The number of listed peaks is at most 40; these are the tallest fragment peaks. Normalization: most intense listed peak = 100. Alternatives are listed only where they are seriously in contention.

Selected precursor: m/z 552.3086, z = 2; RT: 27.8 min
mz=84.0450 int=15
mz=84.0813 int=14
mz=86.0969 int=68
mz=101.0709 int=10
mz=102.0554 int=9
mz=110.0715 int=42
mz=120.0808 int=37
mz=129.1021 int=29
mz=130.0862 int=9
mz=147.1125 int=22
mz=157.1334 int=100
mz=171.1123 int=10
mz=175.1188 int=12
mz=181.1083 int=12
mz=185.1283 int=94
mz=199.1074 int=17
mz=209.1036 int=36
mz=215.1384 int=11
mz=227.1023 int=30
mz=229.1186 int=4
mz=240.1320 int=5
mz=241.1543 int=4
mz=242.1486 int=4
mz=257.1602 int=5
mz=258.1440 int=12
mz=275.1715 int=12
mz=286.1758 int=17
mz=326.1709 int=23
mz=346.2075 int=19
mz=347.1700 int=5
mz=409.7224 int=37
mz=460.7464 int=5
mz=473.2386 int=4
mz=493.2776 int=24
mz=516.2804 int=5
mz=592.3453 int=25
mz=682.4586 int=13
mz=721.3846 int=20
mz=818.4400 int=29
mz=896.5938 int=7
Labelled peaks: 147.11 y1 | 275.17 y2 | 346.21 y3 | 493.28 y4 | 592.35 y5 | 721.38 y6 | 818.44 y7 | 409.72 y7(2+) | 185.13 b2 | 286.18 b3 | 129.10 y1-18 | 130.09 y1-17 | 257.16 y2-18 | 258.14 y2-17 | 157.13 a2 | 171.11 internal-TP-28 | 199.11 internal-TP | 215.14 internal-LT | 227.10 internal-PE | 229.12 internal-EV | 326.17 internal-PEV | 347.17 internal-FAQ | 473.24 internal-PEVF | 84.05 immonium E-18 | 84.08 immonium K-17 | 86.10 immonium L/I | 101.07 immonium Q | 102.06 immonium E | 120.08 immonium F
Candidate: ALTPEVFAQK (confident)
Elemental formula: C51H82N12O15
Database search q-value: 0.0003
Measured neutral mass: 1102.603 Da
Residues the ladder does not order: A1-L2

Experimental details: Enzyme used for proteolysis: trypsin. The spectra were recorded on Q Exactive.